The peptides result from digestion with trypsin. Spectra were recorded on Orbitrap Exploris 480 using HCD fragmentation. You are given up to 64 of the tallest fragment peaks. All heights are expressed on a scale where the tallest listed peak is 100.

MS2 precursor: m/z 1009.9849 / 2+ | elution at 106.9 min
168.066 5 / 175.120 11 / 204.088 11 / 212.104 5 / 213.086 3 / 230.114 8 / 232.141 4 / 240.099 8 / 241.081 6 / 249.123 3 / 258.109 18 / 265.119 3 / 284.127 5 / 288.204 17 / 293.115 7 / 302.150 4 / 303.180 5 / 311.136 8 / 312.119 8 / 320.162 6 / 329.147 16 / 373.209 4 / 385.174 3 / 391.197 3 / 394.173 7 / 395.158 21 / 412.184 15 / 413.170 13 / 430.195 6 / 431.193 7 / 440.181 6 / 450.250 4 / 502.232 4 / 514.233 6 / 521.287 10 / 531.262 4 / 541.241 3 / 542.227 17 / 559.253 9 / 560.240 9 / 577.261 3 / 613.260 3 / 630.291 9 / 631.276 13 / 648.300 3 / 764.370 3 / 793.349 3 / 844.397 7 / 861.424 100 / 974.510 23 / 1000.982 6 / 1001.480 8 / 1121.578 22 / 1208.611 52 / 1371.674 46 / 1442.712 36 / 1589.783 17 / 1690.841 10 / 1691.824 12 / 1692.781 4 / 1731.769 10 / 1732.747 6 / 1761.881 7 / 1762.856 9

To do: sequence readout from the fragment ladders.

Precursor m/z 1009.9849, charge 2+, neutral mass 2017.955 Da.

In the y series, reading runs from the C-terminus and begins at water plus a proton (19.018):
y1 175.120: +156.102 = R
y2 232.141: +57.021 = G
y3 303.180: +71.039 = A
y4 450.250: +147.070 = F
y5 521.287: +71.037 = A
y7 764.370: +243.083 = a gap (could be D + Q, or E + N, or G + W, in either order)
y8 861.424: +97.054 = P
y9 974.510: +113.086 = L/I
y10 1121.578: +147.068 = F
y11 1208.611: +87.033 = S
y12 1371.674: +163.063 = Y
y13 1442.712: +71.038 = A
y14 1589.783: +147.071 = F
y15 1690.841: +101.058 = T
y16 1761.881: +71.040 = A
Whole peptide (MH+) minus the last y ion: 257.08 = a gap (could be C(+57.02) + P, or E + Q, in either order)

b ladder, read from the N-terminal end, beginning with a proton (1.007):
b2 258.109: +257.102 = a gap (could be A + W, or C(+57.02) + P, or E + Q, in either order)
b3 329.147: +71.038 = A
b4 430.195: +101.048 = T
b5 577.261: +147.066 = F
b6 648.300: +71.039 = A

Reading, N- to C-terminus: (257.102 Da)ATFAYSFLP(243.083 Da)AFAGR (unresolved stretches are given as masses). L stands for leucine or isoleucine, which have the same mass.

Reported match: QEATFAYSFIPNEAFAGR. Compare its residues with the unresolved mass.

- QE: calculated 257.101, observed 257.102
- NE: calculated 243.086, observed 243.083
Total: 2017.953 Da calculated, 2017.955 Da from the precursor.

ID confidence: secure
Fragment ions: 861.424 y8+, 1208.611 y11+, 1371.674 y12+, 1442.712 y13+, 974.510 y9+, 1121.578 y10+, 258.109 b2+, 1589.783 y14+, 329.147 b3+, 412.184 b4-H2O+, 413.170 b4-NH3+, 631.276 b6-NH3+, 175.120 y1+, 521.287 y5+, 1690.841 y15+, 560.240 b5-NH3+, 559.253 b5-H2O+, 630.291 b6-H2O+, 311.136 b3-H2O+, 240.099 b2-H2O+, 230.114 a2+, 1001.480 precursor-NH3++, 312.119 b3-NH3+, 1761.881 y16+, 844.397 y8-NH3+, 430.195 b4+, 241.081 b2-NH3+, 1000.982 precursor-H2O++, 320.162 int. ATF, 212.104 int. PN, 303.180 y3+, 302.150 int. ATF-H2O, 450.250 y4+, 232.141 y2+, 648.300 b6+, 764.370 y7+, 249.123 int. TF, 793.349 b7-H2O+, 391.197 int. ATFA, 577.261 b5+